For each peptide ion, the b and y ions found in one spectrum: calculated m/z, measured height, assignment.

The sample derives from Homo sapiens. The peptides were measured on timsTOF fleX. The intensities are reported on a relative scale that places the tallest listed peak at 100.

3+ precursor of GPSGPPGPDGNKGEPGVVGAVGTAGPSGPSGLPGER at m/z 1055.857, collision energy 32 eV
396.188 80 b5
458.236 58 y4
647.315 55 b8
715.373 58 y7
783.897 100 y18++
992.990 44 b23++
1028.508 38 b24++
1053.532 53 y11
1057.019 31 b25++
1105.545 26 b26++
1110.554 55 y12
1181.591 43 y13
1202.614 84 y27++
1247.565 26 b14

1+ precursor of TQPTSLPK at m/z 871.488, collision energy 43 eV
428.214 49 b4
444.282 36 y4
515.246 31 b5
628.330 55 b6
642.382 100 y6
725.383 36 b7

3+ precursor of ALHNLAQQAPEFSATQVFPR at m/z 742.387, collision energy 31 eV
272.172 71 y2
323.687 57 y5++
419.240 41 y3
436.230 30 b4
438.738 63 b8++
474.257 39 b9++
518.309 28 y4
526.780 32 y9++
549.314 25 b5
587.304 53 b11++
620.352 39 b6
639.828 38 y11++
646.367 100 y5
660.838 51 b12++
675.346 7 y12++
704.354 26 b13++
739.375 37 y13++
739.873 40 b14++
747.415 20 y6
748.410 27 b7
790.397 38 b15++
818.452 46 y7
876.469 35 b8
903.960 56 b17++
905.484 27 y8
947.506 32 b9
952.487 14 y17++
977.495 5 b18++
1052.552 50 y9
1173.601 28 b11
1278.648 30 y11
1407.702 30 b13

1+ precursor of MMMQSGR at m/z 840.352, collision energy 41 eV
232.140 84 y2
394.129 20 b3
447.231 41 y4
522.187 100 b4
609.219 21 b5

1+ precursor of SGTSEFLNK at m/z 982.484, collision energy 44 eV
462.183 93 b5
521.308 61 y4
609.251 100 b6
722.336 66 b7
737.383 37 y6
836.378 69 b8

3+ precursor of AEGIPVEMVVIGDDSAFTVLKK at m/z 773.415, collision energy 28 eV
258.108 33 b3
371.193 100 b4
567.314 27 b6
588.408 37 y5
876.466 41 y16++
893.545 29 y8
926.000 63 y17++
974.527 99 y18++
1025.534 23 b10
1059.579 48 y20++
1180.621 35 y11

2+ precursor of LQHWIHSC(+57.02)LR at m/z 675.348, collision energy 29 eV
379.209 45 b3
535.266 34 y4
672.325 44 y5
678.372 55 b5
785.409 54 y6
971.488 31 y7
1108.547 100 y8

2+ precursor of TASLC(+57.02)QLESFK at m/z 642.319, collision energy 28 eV
260.124 41 b3
373.208 44 b4
381.213 100 y3
510.256 94 y4
533.239 54 b5
623.340 64 y5
661.297 7 b6
751.398 83 y6
774.381 50 b7
903.424 50 b8
911.429 47 y7
990.456 54 b9
1024.513 52 y8
1111.545 80 y9
1182.582 11 y10